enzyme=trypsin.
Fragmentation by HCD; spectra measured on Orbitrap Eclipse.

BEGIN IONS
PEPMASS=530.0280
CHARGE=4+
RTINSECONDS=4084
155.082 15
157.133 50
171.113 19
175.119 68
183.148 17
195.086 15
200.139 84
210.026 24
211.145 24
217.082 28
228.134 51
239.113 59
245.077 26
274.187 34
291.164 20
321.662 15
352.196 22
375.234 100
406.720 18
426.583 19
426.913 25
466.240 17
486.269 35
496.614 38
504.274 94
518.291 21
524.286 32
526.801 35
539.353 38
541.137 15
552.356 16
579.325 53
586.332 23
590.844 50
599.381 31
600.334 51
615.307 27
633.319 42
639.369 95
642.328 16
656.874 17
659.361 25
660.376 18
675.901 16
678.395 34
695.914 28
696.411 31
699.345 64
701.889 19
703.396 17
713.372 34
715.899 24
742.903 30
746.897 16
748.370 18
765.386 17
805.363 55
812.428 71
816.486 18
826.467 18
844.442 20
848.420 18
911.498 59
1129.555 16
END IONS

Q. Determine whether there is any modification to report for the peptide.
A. Yes, the peptide has oxidation on M8.

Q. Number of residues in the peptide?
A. It contains 18 residues.

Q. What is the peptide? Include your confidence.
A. NLKPVKPM[+15.9949]QFLGDEETVR (prob. 0.99)

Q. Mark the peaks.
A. 175.119 -> y1 | 200.139 -> a2 | 228.134 -> b2 | 274.187 -> y2 | 375.234 -> y3 | 486.269 -> y4-H2O | 504.274 -> y4 | 518.291 -> b9-NH3^2 | 526.801 -> b9^2 | 552.356 -> b5 | 600.334 -> b10^2 | 615.307 -> b16^3 | 633.319 -> y5 | 656.874 -> b11^2 | 742.903 -> b13^2 | 805.363 -> y7